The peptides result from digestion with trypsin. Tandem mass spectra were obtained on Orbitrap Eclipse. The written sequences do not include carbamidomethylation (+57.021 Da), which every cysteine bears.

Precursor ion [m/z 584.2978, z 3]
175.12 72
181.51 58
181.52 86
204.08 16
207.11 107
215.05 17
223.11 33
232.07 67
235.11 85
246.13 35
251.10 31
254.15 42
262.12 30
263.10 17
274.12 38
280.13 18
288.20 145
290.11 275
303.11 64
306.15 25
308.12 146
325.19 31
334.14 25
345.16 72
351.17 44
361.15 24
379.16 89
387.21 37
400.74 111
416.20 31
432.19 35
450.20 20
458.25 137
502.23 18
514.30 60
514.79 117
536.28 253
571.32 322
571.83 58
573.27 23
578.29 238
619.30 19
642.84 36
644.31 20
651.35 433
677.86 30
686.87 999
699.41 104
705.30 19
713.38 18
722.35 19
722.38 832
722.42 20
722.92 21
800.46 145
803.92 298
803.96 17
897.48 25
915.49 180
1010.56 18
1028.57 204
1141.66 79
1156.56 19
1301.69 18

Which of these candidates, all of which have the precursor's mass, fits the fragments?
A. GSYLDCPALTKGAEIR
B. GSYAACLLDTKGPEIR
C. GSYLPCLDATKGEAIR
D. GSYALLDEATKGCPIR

(B)

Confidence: 99%
Labelled peaks:
175.12	y1
204.08	internal AC-CO
207.11	internal YA-CO
223.11	internal SY-CO
232.07	internal AC
235.11	internal YA
246.13	internal CL-CO
251.10	internal SY
274.12	internal CL
280.13	a3
288.20	y2
290.11	b3-H2O
303.11	internal AAC
306.15	internal YAA
308.12	b3
345.16	internal ACL
351.17	a4
361.15	b4-H2O
379.16	b4
387.21	internal CLL
400.74	y7²⁺
416.20	internal AACL
432.19	b5-H2O
450.20	b5
458.25	y8²⁺
502.23	internal CLLD
514.30	y4
514.79	y9²⁺
536.28	y14³⁺
571.32	y5
578.29	precursor-H2O³⁺
619.30	b12²⁺
642.84	y11-NH3²⁺
651.35	y11²⁺
677.86	y12-H2O²⁺
686.87	y12²⁺
699.41	y6
705.30	b7-H2O
713.38	y13-H2O²⁺
722.38	y13²⁺
800.46	y7
803.92	y14²⁺
897.48	y8-H2O
915.49	y8
1010.56	y9-H2O
1028.57	y9
1141.66	y10
1301.69	y11